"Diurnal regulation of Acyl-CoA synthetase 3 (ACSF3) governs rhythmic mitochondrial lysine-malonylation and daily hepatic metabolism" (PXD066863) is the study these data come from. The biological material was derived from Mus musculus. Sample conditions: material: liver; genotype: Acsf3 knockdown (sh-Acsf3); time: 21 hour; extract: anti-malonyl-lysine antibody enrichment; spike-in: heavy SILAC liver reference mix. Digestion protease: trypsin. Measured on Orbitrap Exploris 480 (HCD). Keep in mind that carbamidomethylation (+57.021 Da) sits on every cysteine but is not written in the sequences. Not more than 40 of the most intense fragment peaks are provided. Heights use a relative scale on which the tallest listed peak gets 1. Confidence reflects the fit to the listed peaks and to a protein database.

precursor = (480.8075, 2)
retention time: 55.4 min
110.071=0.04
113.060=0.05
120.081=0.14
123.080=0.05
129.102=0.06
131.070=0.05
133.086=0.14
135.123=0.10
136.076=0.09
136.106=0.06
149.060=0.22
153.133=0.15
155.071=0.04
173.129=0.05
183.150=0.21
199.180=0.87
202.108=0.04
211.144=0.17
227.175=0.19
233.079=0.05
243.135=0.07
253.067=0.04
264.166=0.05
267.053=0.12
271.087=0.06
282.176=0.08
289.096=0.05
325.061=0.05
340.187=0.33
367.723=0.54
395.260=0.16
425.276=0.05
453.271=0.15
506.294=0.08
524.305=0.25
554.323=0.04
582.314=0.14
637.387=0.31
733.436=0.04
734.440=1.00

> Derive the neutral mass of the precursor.
959.600 Da, the result of (m/z minus 1.00728) times 2.

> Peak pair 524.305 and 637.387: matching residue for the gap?
A gap of 113.082 fits leucine or isoleucine (L/I), residue mass 113.084.

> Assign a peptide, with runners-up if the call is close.
LLPLELEK[Label:13C(6)] (0.99)

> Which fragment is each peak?
734.440 y6
199.180 a2
367.723 y6^2
340.187 int(PLE)
637.387 y5
524.305 y4
183.150 int(LP-CO)
227.175 b2
211.144 int(LP)
395.260 y3
453.271 int(LPLE)
153.133 y1
582.314 int(PLELE)
135.123 y1-H2O
282.176 y2
506.294 y4-H2O
243.135 int(LE)
136.106 y1-NH3
264.166 y2-H2O

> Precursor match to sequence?
From the calculated m/z, 480.8072, an error of +0.6 ppm follows.

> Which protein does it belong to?
Phenylalanine-4-hydroxylase (Pah, P16331), residues 364 to 371.

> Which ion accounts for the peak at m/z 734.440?
It is y6 at m/z 734.440: the last 6 residues (PLELEK), charge 1+.

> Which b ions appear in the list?
b2.